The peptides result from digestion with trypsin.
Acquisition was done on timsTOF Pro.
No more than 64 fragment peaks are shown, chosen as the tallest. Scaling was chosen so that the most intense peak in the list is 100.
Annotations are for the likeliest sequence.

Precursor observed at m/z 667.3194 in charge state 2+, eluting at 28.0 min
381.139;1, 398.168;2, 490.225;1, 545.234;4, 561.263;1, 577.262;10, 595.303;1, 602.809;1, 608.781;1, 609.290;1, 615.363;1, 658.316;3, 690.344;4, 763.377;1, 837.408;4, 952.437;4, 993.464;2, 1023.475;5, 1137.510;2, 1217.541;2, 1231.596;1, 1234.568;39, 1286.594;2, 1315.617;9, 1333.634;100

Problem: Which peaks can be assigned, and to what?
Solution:
internal PNAD	398.168
y4	490.225
internal PNADF	545.234
y5	577.262
y11-H2O^2	608.781
p-H2O^2	658.316
y6	690.344
y7	837.408
y8	952.437
y9	1023.475
y10	1137.510
y11-NH3	1217.541
y11	1234.568
p	1333.634

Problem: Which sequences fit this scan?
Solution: {"VPNADFISADRE": 0.99}